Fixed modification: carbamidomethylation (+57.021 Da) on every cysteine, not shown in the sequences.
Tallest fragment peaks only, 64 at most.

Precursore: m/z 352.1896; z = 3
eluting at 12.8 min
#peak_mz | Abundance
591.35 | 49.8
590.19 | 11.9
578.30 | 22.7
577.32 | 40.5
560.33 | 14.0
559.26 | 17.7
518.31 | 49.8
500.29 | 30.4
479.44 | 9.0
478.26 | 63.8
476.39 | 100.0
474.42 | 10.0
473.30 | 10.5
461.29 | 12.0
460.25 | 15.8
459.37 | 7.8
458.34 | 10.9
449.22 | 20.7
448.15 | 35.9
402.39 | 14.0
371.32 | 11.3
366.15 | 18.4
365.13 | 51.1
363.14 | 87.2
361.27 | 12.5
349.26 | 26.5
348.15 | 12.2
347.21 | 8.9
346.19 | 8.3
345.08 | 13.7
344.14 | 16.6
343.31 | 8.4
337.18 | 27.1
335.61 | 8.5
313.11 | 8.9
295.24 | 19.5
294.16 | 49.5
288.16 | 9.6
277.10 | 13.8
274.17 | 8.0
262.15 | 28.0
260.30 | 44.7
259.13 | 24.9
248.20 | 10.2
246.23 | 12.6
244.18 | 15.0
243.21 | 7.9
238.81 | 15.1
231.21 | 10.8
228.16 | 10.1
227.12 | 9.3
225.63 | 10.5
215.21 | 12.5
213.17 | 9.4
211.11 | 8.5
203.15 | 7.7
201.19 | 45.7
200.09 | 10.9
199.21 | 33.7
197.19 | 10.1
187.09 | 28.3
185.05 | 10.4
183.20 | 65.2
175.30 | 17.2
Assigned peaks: b3 2+ 183.20, b5 3+ 203.15, b2 294.16, y2 361.27, b3 365.13, b3 isotope 366.15, y3 448.15, b4 478.26, b4 isotope 479.44, y4 577.32
Candidates, best first: {"RHALESWR": "99%"}
Chemical formula: C46H71N17O12 | Calculated monoisotopic mass: 1053.5468 Da | Protein match: MKIAA0225 protein (Nup205, Q6ZQG1) | Position in protein: 1339-1346 | Protein's organism: Mus musculus | Stretches of unproven order: R1-H2, W7-R8

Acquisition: This sample is of Mus musculus origin. The sample: material: oncogene-expressing (E1A, HRas G12V) mouse embryonic fibroblasts; genotype: control shRNA (Renilla); medium: DMEM with 10% FBS. Proteolytic enzyme: trypsin. Mass spectrometer: Orbitrap Eclipse. Fragmentation method: HCD. Fragment m/z values are accurate only to about 0.5.